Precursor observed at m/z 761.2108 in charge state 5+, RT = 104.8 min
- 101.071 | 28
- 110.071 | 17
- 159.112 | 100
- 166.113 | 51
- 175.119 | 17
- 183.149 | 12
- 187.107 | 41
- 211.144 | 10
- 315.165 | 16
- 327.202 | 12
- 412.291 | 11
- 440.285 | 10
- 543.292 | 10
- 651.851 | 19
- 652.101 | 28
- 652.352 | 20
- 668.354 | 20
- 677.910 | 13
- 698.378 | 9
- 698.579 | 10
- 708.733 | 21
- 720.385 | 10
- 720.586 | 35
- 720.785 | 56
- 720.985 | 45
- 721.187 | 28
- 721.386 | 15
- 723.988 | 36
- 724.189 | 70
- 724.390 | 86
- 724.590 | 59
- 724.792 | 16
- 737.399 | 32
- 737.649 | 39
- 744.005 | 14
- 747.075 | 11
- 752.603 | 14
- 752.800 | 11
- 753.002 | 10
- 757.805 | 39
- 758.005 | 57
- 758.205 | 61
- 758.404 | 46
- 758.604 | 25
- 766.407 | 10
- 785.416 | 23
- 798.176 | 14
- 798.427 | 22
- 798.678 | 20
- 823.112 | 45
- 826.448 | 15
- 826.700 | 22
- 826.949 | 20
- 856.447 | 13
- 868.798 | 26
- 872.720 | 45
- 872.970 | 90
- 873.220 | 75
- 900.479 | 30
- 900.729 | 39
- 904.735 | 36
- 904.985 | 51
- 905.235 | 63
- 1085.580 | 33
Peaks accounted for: 175.119 -> y1+ +R, 166.113 -> y2++ +R, 677.910 -> y11++, 708.733 -> y18+++, 747.075 -> y19+++ +D, 785.416 -> y20+++ +D, 823.112 -> y21+++ +L, 868.798 -> y22+++ +H, 698.378 -> y30^5, 723.988 -> y31^5 +Q, 187.107 -> b2+ +SV, 315.165 -> b3+ +Q, 856.447 -> b8+, 668.354 -> b12++, 724.390 -> b7-NH3+, 159.112 -> a2+, 757.805 -> parent-NH3^5, 101.071 -> imm(Q), 110.071 -> imm(H), 698.579 -> y30^5 M+1, 724.189 -> y31^5 M+1, 758.005 -> parent-NH3^5 M+1, 758.205 -> parent-NH3^5 M+2, 758.404 -> parent-NH3^5 M+3
Putative IDs: {"SVQGQLKDTQLHLDDALRGQEDLKEQLAIVERR": "fairly confident, 90%"}
Modifications: none | Molecular formula: C161H273N51O55 | Monoisotopic mass: 3801.0133 Da | Order taken from the database: S1-V2, G4-D8, T9-L11, A16-D22, L23-E31

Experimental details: Organism(s): Homo sapiens. Digestion enzyme: trypsin. MS2 fragmentation method: HCD.